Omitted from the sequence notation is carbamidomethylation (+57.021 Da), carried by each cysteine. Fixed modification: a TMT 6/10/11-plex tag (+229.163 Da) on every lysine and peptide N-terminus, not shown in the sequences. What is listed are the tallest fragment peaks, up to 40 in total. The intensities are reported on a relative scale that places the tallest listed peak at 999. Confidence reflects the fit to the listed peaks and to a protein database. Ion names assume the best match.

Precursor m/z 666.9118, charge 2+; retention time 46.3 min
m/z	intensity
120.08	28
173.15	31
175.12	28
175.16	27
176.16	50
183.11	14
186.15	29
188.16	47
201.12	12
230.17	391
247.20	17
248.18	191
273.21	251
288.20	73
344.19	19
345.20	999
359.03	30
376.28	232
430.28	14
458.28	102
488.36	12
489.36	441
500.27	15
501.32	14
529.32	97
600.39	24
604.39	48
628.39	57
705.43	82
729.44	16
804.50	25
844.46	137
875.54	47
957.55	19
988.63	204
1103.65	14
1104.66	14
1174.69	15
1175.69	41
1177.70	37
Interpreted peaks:
376.28,y1
489.36,y2
705.43,y4
875.54,y6
988.63,y7
345.20,b1
458.28,b2
628.39,b4
844.46,b6
957.55,b7
600.39,y3-H2O
430.28,a2
183.11,int(LS-H2O)
201.12,int(LS)
230.17,tag ion
Peptide candidates:
1. DLGLSELK, probability 0.98
Modified residues: only the fixed ones; Chemical formula: C54[13C]8H107N11[15N]2O18; Bonds covered: 5 of 7; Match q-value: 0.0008; Taxon: Mus musculus; Precursor neutral mass: 1331.809 Da

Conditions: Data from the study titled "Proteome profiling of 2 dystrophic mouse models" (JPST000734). Source species: Mus musculus. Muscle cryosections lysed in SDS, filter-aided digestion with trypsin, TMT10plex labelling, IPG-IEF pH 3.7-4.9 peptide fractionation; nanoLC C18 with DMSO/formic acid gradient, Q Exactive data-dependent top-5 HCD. Conditions of this sample: strain: C57BL/6 background; material: tibialis anterior muscle; health: mixed: healthy and Duchenne muscular dystrophy models; multiplexed genotypes: wild type, mdx, mdx52 (3 mice each); fraction: IEF fraction 14. The proteins underwent trypsin digestion. Mass spectrometer: Q Exactive. Fragmentation method: HCD.